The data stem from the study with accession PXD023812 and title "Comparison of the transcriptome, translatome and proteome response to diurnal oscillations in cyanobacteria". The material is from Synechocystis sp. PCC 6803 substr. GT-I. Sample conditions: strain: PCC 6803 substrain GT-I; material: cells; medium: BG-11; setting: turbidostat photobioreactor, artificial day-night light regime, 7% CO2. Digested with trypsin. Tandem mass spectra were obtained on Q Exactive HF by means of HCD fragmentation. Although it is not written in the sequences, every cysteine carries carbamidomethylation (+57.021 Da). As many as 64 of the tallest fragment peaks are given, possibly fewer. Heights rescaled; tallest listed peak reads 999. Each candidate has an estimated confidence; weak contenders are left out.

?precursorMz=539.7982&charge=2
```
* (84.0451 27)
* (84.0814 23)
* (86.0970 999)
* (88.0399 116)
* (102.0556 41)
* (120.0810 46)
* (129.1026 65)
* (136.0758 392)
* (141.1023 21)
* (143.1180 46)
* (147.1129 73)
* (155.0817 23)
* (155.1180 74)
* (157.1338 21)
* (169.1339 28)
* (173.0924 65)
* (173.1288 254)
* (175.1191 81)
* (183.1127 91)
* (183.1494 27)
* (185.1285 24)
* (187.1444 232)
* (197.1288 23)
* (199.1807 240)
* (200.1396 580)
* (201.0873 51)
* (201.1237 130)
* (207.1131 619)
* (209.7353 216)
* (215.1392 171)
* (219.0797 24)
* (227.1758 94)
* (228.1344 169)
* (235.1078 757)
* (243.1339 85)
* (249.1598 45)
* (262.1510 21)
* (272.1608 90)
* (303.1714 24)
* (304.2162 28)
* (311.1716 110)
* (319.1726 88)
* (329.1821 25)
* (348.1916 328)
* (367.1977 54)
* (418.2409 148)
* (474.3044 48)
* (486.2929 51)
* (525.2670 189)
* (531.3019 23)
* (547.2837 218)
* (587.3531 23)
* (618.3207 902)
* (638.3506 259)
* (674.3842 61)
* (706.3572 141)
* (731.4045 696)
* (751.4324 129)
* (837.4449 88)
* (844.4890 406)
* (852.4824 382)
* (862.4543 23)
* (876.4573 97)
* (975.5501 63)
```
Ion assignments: {"y1": 175.12, "y2": 262.15, "y3": 319.17, "y4": 418.24, "y5": 547.28, "y6": 618.32, "y7": 731.40, "y8": 844.49, "b2": 235.11, "b3": 348.19, "a2": 207.11, "int(IA-CO)": 157.13, "int(AE-CO)": 173.09, "int(IA)": 185.13, "int(LI-CO)": 199.18, "int(AE)": 201.09, "int(LI)": 227.18, "E-H2O immonium": 84.05, "L/I immonium": 86.10, "E immonium": 102.06, "Y immonium": 136.08}
Peptide call: AYLIAEVGSR
Confidence in the match: confident, 99%
Alternatives: none found
Formula: C48H79N13O15
Theoretical neutral mass: 1077.5819 Da
Share of listed intensity explained: 58%
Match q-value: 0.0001
Taxon: Synechocystis sp.
Residues whose order the peaks leave open: A1-Y2